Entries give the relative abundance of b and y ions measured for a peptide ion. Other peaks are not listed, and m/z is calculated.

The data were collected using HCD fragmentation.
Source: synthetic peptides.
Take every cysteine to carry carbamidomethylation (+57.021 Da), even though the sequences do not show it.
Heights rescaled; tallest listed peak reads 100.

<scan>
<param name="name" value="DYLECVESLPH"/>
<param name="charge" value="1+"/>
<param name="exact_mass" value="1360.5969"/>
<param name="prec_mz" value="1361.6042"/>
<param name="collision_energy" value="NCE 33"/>
<mz_array>156.077 253.130 279.098 366.214 392.182 453.246 521.224 582.288 681.255 681.357 780.323 841.387 909.366 970.430 996.398 1109.482 1246.577</mz_array>
<intensity_array>37 100 18 8 25 13 26 8 20 2 18 3 9 1 6 2 1</intensity_array>
<label>"y1" "y2" "b2" "y3" "b3" "y4" "b4" "y5" "b5" "y6" "b6" "y7" "b7" "y8" "b8" "b9" "y10"</label>
</scan>

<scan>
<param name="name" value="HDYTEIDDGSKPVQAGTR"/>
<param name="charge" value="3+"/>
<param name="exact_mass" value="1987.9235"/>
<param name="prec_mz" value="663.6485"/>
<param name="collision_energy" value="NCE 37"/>
<mz_array>175.119 253.093 333.188 364.706 404.225 416.156 428.754 500.780 517.204 532.284 558.294 615.807 631.352 646.247 672.349 728.405 759.331 787.394 856.500 868.926 874.358 926.440 943.532 989.385 1000.553 1046.406 1115.580 1133.438 1230.607 1343.691 1472.734</mz_array>
<intensity_array>5 28 4 5 8 7 3 3 3 14 3 2 10 14 2 100 5 3 4 1 5 2 3 4 8 2 3 2 8 2 1</intensity_array>
<label>"y1" "b2" "y3" "y7 2+" "y4" "b3" "y8 2+" "y10 2+" "b4" "y5" "y11 2+" "y12 2+" "y6" "b5" "y13 2+" "y7" "b6" "y15 2+" "y8" "y16 2+" "b7" "y17 2+" "y9" "b8" "y10" "b9" "y11" "b10" "y12" "y13" "y14"</label>
</scan>

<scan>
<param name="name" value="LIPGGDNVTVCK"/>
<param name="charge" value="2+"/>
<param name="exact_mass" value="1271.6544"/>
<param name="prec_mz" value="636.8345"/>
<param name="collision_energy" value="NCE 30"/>
<mz_array>147.113 227.175 307.143 406.212 507.260 523.750 606.328 720.371 892.419 949.441 1046.494</mz_array>
<intensity_array>2 3 7 2 5 100 1 3 5 12 17</intensity_array>
<label>"y1" "b2" "y2" "y3" "y4" "y10 2+" "y5" "y6" "y8" "y9" "y10"</label>
</scan>

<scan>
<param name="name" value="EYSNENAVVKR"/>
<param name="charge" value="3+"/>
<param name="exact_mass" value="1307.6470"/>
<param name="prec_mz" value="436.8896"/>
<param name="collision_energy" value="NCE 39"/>
<mz_array>175.119 201.645 251.179 286.698 293.113 303.214 343.719 402.282 408.240 465.262 494.188 501.351 508.778 572.388 686.431 815.473 929.516 1016.548</mz_array>
<intensity_array>90 1 6 7 1 35 5 100 2 2 2 72 4 61 59 30 2 1</intensity_array>
<label>"y1" "y3 2+" "y4 2+" "y5 2+" "b2" "y2" "y6 2+" "y3" "y7 2+" "y8 2+" "b4" "y4" "y9 2+" "y5" "y6" "y7" "y8" "y9"</label>
</scan>

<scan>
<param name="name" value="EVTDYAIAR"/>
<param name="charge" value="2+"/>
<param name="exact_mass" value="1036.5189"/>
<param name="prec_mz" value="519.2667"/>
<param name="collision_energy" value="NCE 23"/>
<mz_array>175.119 229.118 246.156 297.174 330.166 359.240 405.211 430.277 445.193 454.745 593.341 608.256 679.293 708.367 809.415</mz_array>
<intensity_array>6 29 35 2 3 32 33 60 3 2 47 2 2 41 100</intensity_array>
<label>"y1" "b2" "y2" "y5 2+" "b3" "y3" "y7 2+" "y4" "b4" "y8 2+" "y5" "b5" "b6" "y6" "y7"</label>
</scan>

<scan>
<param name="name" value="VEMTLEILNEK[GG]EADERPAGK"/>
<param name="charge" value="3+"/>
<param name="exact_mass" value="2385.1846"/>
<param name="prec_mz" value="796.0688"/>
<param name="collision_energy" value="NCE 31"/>
<mz_array>147.113 204.134 229.118 360.159 372.224 461.206 528.325 607.810 657.368 672.331 703.333 729.353 772.395 785.895 816.417 842.437 843.432 906.958 963.500 972.474 1014.024 1079.544 1144.065 1214.612 1343.655 1457.698 1570.782 1683.866</mz_array>
<intensity_array>4 4 100 10 14 9 14 8 49 7 4 32 12 45 3 37 33 47 38 33 42 42 12 25 14 26 17 3</intensity_array>
<label>"y1" "y2" "b2" "b3" "y4" "b4" "y5" "y10 2+" "y6" "y11 2+" "b6" "y12 2+" "y7" "y13 2+" "b7" "y14 2+" "y8" "y15 2+" "y16 2+" "y9" "y17 2+" "y18 2+" "y19 2+" "y10" "y11" "y12" "y13" "y14"</label>
</scan>

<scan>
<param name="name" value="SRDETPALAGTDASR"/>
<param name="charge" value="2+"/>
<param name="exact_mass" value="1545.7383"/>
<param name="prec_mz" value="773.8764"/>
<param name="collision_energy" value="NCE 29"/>
<mz_array>175.119 244.140 262.151 333.188 359.167 448.215 488.210 589.258 606.284 677.321 730.360 757.348 790.405 870.432 941.469 958.495 1059.543 1188.585 1214.565 1285.602 1303.612 1372.634</mz_array>
<intensity_array>14 17 13 100 21 3 34 24 6 14 3 5 5 6 12 35 30 15 67 10 22 6</intensity_array>
<label>"y1" "b2" "y2" "y3" "b3" "y4" "b4" "b5" "y6" "y7" "y14 2+" "b7" "y8" "b8" "b9" "y10" "y11" "y12" "b12" "b13" "y13" "b14"</label>
</scan>

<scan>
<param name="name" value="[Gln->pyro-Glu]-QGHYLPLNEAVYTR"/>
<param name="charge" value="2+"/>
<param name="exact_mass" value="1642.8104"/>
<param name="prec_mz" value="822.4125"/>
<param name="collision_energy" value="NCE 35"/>
<mz_array>175.119 276.167 306.120 439.230 469.183 531.783 538.298 582.267 609.336 738.378 852.421 965.505 1062.558 1175.642 1338.705</mz_array>
<intensity_array>5 2 68 4 63 1 2 12 8 3 5 5 100 17 8</intensity_array>
<label>"y1" "y2" "b3" "y3" "b4" "y9 2+" "y4" "b5" "y5" "y6" "y7" "y8" "y9" "y10" "y11"</label>
</scan>

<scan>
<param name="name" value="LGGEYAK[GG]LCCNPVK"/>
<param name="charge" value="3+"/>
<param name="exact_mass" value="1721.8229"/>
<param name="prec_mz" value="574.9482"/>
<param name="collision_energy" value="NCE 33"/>
<mz_array>147.113 171.113 228.134 246.181 343.234 357.177 445.715 457.277 566.784 591.277 602.302 617.308 683.834 748.355 776.866 777.338 805.377 833.415 890.422 946.499 1132.560 1203.597 1366.661</mz_array>
<intensity_array>17 24 11 5 36 6 3 11 14 6 13 26 14 25 7 95 17 10 100 4 40 24 4</intensity_array>
<label>"y1" "b2" "b3" "y2" "y3" "b4" "y7 2+" "y4" "y8 2+" "b6" "y9 2+" "y5" "y10 2+" "y11 2+" "y12 2+" "y6" "y13 2+" "b7" "y7" "b8" "y8" "y9" "y10"</label>
</scan>

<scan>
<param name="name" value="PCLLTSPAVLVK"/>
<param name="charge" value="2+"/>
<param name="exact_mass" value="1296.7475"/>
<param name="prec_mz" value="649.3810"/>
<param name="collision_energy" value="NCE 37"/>
<mz_array>147.113 246.181 258.091 359.265 371.175 458.334 484.259 529.371 585.307 626.424 672.339 713.456 814.503 840.428 927.587 939.497 1040.671 1052.581 1200.702</mz_array>
<intensity_array>15 13 100 19 49 8 11 2 4 27 8 16 32 14 26 7 19 2 8</intensity_array>
<label>"y1" "y2" "b2" "y3" "b3" "y4" "b4" "y5" "b5" "y6" "b6" "y7" "y8" "b8" "y9" "b9" "y10" "b10" "y11"</label>
</scan>

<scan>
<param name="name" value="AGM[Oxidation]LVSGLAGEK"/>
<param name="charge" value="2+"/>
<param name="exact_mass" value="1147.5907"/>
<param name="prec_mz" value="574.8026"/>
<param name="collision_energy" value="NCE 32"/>
<mz_array>129.066 147.113 276.101 276.155 333.177 389.185 404.214 488.254 510.773 517.298 574.320 661.352 760.420 873.504</mz_array>
<intensity_array>1 5 68 3 17 19 16 5 3 4 24 100 68 45</intensity_array>
<label>"b2" "y1" "b3" "y2" "y3" "b4" "y4" "b5" "y10 2+" "y5" "y6" "y7" "y8" "y9"</label>
</scan>

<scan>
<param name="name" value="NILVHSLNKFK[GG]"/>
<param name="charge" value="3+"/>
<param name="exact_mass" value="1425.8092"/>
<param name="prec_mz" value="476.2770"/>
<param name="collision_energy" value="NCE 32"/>
<mz_array>228.134 261.156 341.218 408.224 446.256 494.272 536.319 543.806 600.348 650.362 656.890 664.378 763.446 777.462 850.478 987.537 1086.605</mz_array>
<intensity_array>22 23 4 22 17 100 12 21 38 18 8 2 17 3 47 14 1</intensity_array>
<label>"b2" "y1" "b3" "y2" "b8 2+" "y7 2+" "y3" "y8 2+" "y9 2+" "y4" "y10 2+" "b6" "y5" "b7" "y6" "y7" "y8"</label>
</scan>

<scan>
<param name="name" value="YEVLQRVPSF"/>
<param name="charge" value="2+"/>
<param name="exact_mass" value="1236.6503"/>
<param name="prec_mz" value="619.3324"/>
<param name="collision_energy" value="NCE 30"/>
<mz_array>166.086 253.118 293.113 350.171 392.182 395.216 423.745 444.751 449.239 505.266 605.341 733.399 789.425 846.483 888.494 945.552 1072.579 1074.594</mz_array>
<intensity_array>5 7 100 49 28 8 3 2 4 2 20 47 21 66 44 70 4 9</intensity_array>
<label>"y1" "y2" "b2" "y3" "b3" "b6 2+" "y7 2+" "b7 2+" "y4" "b4" "y5" "y6" "b6" "y7" "b7" "y8" "b9" "y9"</label>
</scan>